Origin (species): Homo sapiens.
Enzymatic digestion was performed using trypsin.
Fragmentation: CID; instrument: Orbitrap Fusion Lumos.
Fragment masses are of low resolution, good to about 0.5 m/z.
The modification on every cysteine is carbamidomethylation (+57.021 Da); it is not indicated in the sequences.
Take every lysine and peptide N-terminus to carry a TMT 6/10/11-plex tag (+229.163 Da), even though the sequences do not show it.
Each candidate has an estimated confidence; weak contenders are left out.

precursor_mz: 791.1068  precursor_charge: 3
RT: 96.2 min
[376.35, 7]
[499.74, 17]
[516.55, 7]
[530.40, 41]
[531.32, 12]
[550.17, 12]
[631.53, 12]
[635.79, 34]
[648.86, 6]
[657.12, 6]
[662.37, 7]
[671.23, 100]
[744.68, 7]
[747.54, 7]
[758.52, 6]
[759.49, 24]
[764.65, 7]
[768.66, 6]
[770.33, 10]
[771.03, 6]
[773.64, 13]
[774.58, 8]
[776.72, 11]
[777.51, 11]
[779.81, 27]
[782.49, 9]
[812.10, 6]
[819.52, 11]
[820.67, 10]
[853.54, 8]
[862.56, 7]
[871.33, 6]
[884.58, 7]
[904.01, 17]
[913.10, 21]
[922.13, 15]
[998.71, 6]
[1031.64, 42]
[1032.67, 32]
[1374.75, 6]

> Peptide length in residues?
Residues: 19.

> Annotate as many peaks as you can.
mz,ion
376.35,y1
499.74,b7²⁺
516.55,y8²⁺
530.40,y3
531.32,y3 13C
550.17,b8²⁺
631.53,y4
635.79,b10²⁺
671.23,b11²⁺
744.68,y13²⁺
747.54,b5
819.52,y6
871.33,b15²⁺
884.58,b6
998.71,b18²⁺
1031.64,y8
1032.67,y8 13C
1374.75,y12

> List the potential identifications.
LIAYGHLTGNAPDSTTPGK
Chance of being right: 0.99

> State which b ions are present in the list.
b5, b6, b7, b8, b10, b11, b15 and b18.

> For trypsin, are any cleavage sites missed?
It has none.

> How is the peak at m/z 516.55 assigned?
m/z 516.55 is y8²⁺: the last 8 residues (PDSTTPGK), charge 2+.

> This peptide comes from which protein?
Brefeldin A-inhibited guanine nucleotide-exchange protein 1 (ARFGEF1, Q9Y6D6), residues 106 to 124.